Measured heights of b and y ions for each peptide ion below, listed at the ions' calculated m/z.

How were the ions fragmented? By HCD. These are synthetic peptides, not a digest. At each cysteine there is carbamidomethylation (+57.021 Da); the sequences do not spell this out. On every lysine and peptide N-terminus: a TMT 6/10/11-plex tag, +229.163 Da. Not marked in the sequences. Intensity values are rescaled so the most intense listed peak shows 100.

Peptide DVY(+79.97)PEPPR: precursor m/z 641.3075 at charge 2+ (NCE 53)
m/z 175.119 | intensity 68 | label y1,
m/z 272.172 | intensity 19 | label y2,
m/z 345.197 | intensity 100 | label b1,
m/z 369.224 | intensity 53 | label y3,
m/z 444.266 | intensity 51 | label b2,
m/z 595.320 | intensity 4 | label y5,
m/z 687.295 | intensity 25 | label b3,
m/z 784.348 | intensity 1 | label b4,
m/z 913.391 | intensity 2 | label b5,
m/z 937.418 | intensity 1 | label y7

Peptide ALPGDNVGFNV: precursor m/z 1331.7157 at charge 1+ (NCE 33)
m/z 232.129 | intensity 2 | label y2,
m/z 301.207 | intensity 59 | label b1,
m/z 414.291 | intensity 100 | label b2,
m/z 511.344 | intensity 3 | label b3,
m/z 535.287 | intensity 1 | label y5,
m/z 683.393 | intensity 58 | label b5,
m/z 797.435 | intensity 33 | label b6,
m/z 896.504 | intensity 19 | label b7,
m/z 918.432 | intensity 25 | label y9,
m/z 953.525 | intensity 13 | label b8,
m/z 1031.516 | intensity 5 | label y10,
m/z 1100.594 | intensity 8 | label b9,
m/z 1214.637 | intensity 7 | label b10

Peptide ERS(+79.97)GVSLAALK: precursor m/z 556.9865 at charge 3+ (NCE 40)
m/z 245.184 | intensity 3 | label y2^2,
m/z 258.161 | intensity 22 | label b2^2,
m/z 341.660 | intensity 25 | label b3^2,
m/z 359.213 | intensity 8 | label b1,
m/z 370.171 | intensity 5 | label b4^2,
m/z 376.276 | intensity 100 | label y1,
m/z 419.705 | intensity 22 | label b5^2,
m/z 463.221 | intensity 12 | label b6^2,
m/z 489.360 | intensity 69 | label y2,
m/z 519.763 | intensity 9 | label b7^2,
m/z 555.281 | intensity 18 | label b8^2,
m/z 560.397 | intensity 73 | label y3,
m/z 590.800 | intensity 8 | label b9^2,
m/z 631.434 | intensity 61 | label y4,
m/z 655.873 | intensity 2 | label y10^2,
m/z 744.518 | intensity 13 | label y5,
m/z 831.550 | intensity 17 | label y6,
m/z 838.402 | intensity 2 | label b5,
m/z 987.640 | intensity 4 | label y8

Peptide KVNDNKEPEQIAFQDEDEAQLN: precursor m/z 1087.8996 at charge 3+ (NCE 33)
m/z 133.061 | intensity 50 | label y1,
m/z 246.145 | intensity 52 | label y2,
m/z 294.218 | intensity 6 | label b1^2,
m/z 343.752 | intensity 6 | label b2^2,
m/z 374.203 | intensity 13 | label y3,
m/z 400.773 | intensity 7 | label b3^2,
m/z 445.241 | intensity 5 | label y4,
m/z 458.287 | intensity 69 | label b4^2,
m/z 515.308 | intensity 4 | label b5^2,
m/z 587.428 | intensity 15 | label b1,
m/z 686.497 | intensity 6 | label b2,
m/z 693.937 | intensity 23 | label b6^2,
m/z 758.459 | intensity 100 | label b7^2,
m/z 800.539 | intensity 4 | label b3,
m/z 806.985 | intensity 5 | label b8^2,
m/z 871.506 | intensity 38 | label b9^2,
m/z 915.566 | intensity 34 | label b4,
m/z 935.536 | intensity 79 | label b10^2,
m/z 992.078 | intensity 71 | label b11^2,
m/z 1027.596 | intensity 78 | label b12^2,
m/z 1101.130 | intensity 34 | label b13^2,
m/z 1165.160 | intensity 22 | label b14^2,
m/z 1222.673 | intensity 21 | label b15^2,
m/z 1287.194 | intensity 8 | label b16^2,
m/z 1344.708 | intensity 15 | label b17^2,
m/z 1409.229 | intensity 11 | label b18^2,
m/z 1444.748 | intensity 10 | label b19^2,
m/z 1508.777 | intensity 3 | label b20^2,
m/z 1515.910 | intensity 5 | label b7

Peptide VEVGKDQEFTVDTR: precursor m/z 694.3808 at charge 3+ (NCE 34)
m/z 175.119 | intensity 13 | label y1,
m/z 276.167 | intensity 81 | label y2,
m/z 329.239 | intensity 10 | label b1,
m/z 391.194 | intensity 3 | label y3,
m/z 458.281 | intensity 12 | label b2,
m/z 486.318 | intensity 3 | label b5^2,
m/z 490.262 | intensity 1 | label y4,
m/z 543.832 | intensity 44 | label b6^2,
m/z 557.350 | intensity 4 | label b3,
m/z 591.310 | intensity 4 | label y5,
m/z 607.861 | intensity 8 | label b7^2,
m/z 614.371 | intensity 2 | label b4,
m/z 672.382 | intensity 25 | label b8^2,
m/z 734.386 | intensity 1 | label y10^2,
m/z 738.378 | intensity 8 | label y6,
m/z 745.916 | intensity 12 | label b9^2,
m/z 762.896 | intensity 9 | label y11^2,
m/z 796.440 | intensity 15 | label b10^2,
m/z 812.431 | intensity 11 | label y12^2,
m/z 845.974 | intensity 6 | label b11^2,
m/z 876.952 | intensity 16 | label y13^2,
m/z 903.488 | intensity 100 | label b12^2,
m/z 954.012 | intensity 11 | label b13^2,
m/z 995.479 | intensity 15 | label y8,
m/z 1110.506 | intensity 3 | label y9

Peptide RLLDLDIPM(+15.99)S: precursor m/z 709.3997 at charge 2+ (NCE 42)
m/z 253.085 | intensity 18 | label y2,
m/z 350.138 | intensity 34 | label y3,
m/z 386.271 | intensity 7 | label b1,
m/z 420.779 | intensity 4 | label b5^2,
m/z 478.292 | intensity 100 | label b6^2,
m/z 499.355 | intensity 1 | label b2,
m/z 534.834 | intensity 4 | label b7^2,
m/z 583.361 | intensity 4 | label b8^2,
m/z 612.439 | intensity 2 | label b3,
m/z 727.466 | intensity 28 | label b4,
m/z 840.550 | intensity 4 | label b5,
m/z 955.577 | intensity 83 | label b6,
m/z 1068.661 | intensity 6 | label b7

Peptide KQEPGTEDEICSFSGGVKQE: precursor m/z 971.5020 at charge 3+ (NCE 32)
m/z 276.119 | intensity 1 | label y2,
m/z 294.218 | intensity 2 | label b1^2,
m/z 358.247 | intensity 3 | label b2^2,
m/z 422.768 | intensity 24 | label b3^2,
m/z 467.264 | intensity 1 | label y7^2,
m/z 471.295 | intensity 2 | label b4^2,
m/z 499.805 | intensity 4 | label b5^2,
m/z 540.798 | intensity 1 | label y8^2,
m/z 550.329 | intensity 6 | label b6^2,
m/z 587.428 | intensity 7 | label b1,
m/z 614.851 | intensity 14 | label b7^2,
m/z 633.377 | intensity 25 | label y3,
m/z 672.364 | intensity 71 | label b8^2,
m/z 715.487 | intensity 5 | label b2,
m/z 732.445 | intensity 6 | label y4,
m/z 736.885 | intensity 100 | label b9^2,
m/z 789.467 | intensity 13 | label y5,
m/z 793.427 | intensity 42 | label b10^2,
m/z 844.529 | intensity 21 | label b3,
m/z 846.488 | intensity 30 | label y6,
m/z 873.443 | intensity 23 | label b11^2,
m/z 916.959 | intensity 15 | label b12^2,
m/z 933.520 | intensity 41 | label y7,
m/z 990.493 | intensity 6 | label b13^2,
m/z 998.604 | intensity 1 | label b5,
m/z 1034.009 | intensity 7 | label b14^2,
m/z 1034.988 | intensity 3 | label y17^2,
m/z 1062.520 | intensity 3 | label b15^2,
m/z 1080.589 | intensity 15 | label y8,
m/z 1091.030 | intensity 3 | label b16^2,
m/z 1099.651 | intensity 2 | label b6,
m/z 1140.565 | intensity 3 | label b17^2,
m/z 1167.621 | intensity 19 | label y9,
m/z 1228.694 | intensity 2 | label b7,
m/z 1327.651 | intensity 19 | label y10,
m/z 1343.721 | intensity 3 | label b8,
m/z 1440.735 | intensity 3 | label y11,
m/z 1472.763 | intensity 4 | label b9,
m/z 1569.778 | intensity 2 | label y12,
m/z 1585.847 | intensity 2 | label b10

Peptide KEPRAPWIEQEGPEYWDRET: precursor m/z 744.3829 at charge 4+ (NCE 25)
m/z 120.066 | intensity 2 | label y1,
m/z 353.661 | intensity 2 | label y5^2,
m/z 358.739 | intensity 8 | label b2^2,
m/z 405.209 | intensity 11 | label y3,
m/z 435.193 | intensity 4 | label y6^2,
m/z 441.936 | intensity 5 | label b7^3,
m/z 479.631 | intensity 14 | label b8^3,
m/z 520.236 | intensity 17 | label y4,
m/z 520.834 | intensity 1 | label b5^2,
m/z 522.645 | intensity 46 | label b9^3,
m/z 548.241 | intensity 50 | label y8^2,
m/z 565.331 | intensity 65 | label b10^3,
m/z 576.751 | intensity 23 | label y9^2,
m/z 608.345 | intensity 100 | label b11^3,
m/z 627.353 | intensity 83 | label b12^3,
m/z 641.273 | intensity 4 | label y10^2,
m/z 659.703 | intensity 3 | label b13^3,
m/z 662.401 | intensity 11 | label b7^2,
m/z 702.718 | intensity 31 | label b14^3,
m/z 705.302 | intensity 4 | label y11^2,
m/z 706.315 | intensity 37 | label y5,
m/z 716.471 | intensity 3 | label b2,
m/z 718.943 | intensity 23 | label b8^2,
m/z 757.072 | intensity 11 | label b15^3,
m/z 769.823 | intensity 1 | label y12^2,
m/z 783.464 | intensity 44 | label b9^2,
m/z 819.099 | intensity 2 | label b16^3,
m/z 847.493 | intensity 23 | label b10^2,
m/z 857.441 | intensity 4 | label b17^3,
m/z 869.379 | intensity 25 | label y6,
m/z 909.475 | intensity 2 | label b18^3,
m/z 912.014 | intensity 42 | label b11^2,
m/z 940.525 | intensity 43 | label b12^2,
m/z 952.489 | intensity 2 | label b19^3,
m/z 998.421 | intensity 6 | label y7,
m/z 1053.573 | intensity 8 | label b14^2,
m/z 1095.474 | intensity 22 | label y8,
m/z 1135.104 | intensity 2 | label b15^2,
m/z 1152.496 | intensity 25 | label y9,
m/z 1281.538 | intensity 9 | label y10,
m/z 1409.597 | intensity 2 | label y11

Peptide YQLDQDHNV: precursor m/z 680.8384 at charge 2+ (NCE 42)
m/z 232.129 | intensity 7 | label y2,
m/z 369.188 | intensity 13 | label y3,
m/z 393.234 | intensity 44 | label b1,
m/z 484.215 | intensity 2 | label y4,
m/z 521.292 | intensity 79 | label b2,
m/z 565.277 | intensity 16 | label b7^2,
m/z 622.299 | intensity 2 | label b8^2,
m/z 634.376 | intensity 33 | label b3,
m/z 749.403 | intensity 100 | label b4,
m/z 877.462 | intensity 22 | label b5,
m/z 992.489 | intensity 98 | label b6

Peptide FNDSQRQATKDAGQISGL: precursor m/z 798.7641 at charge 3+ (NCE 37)
m/z 132.102 | intensity 15 | label y1,
m/z 189.123 | intensity 20 | label y2,
m/z 276.155 | intensity 10 | label y3,
m/z 377.239 | intensity 15 | label b1,
m/z 389.239 | intensity 3 | label y4,
m/z 489.254 | intensity 17 | label b6^2,
m/z 491.282 | intensity 10 | label b2,
m/z 553.283 | intensity 5 | label b7^2,
m/z 606.308 | intensity 100 | label b3,
m/z 645.357 | intensity 10 | label y7,
m/z 693.341 | intensity 15 | label b4,
m/z 821.399 | intensity 10 | label b5,
m/z 851.476 | intensity 3 | label y14^2,
m/z 875.468 | intensity 22 | label b11^2,
m/z 894.992 | intensity 40 | label y15^2,
m/z 939.497 | intensity 13 | label b13^2,
m/z 1003.526 | intensity 28 | label b14^2,
m/z 1009.527 | intensity 7 | label y17^2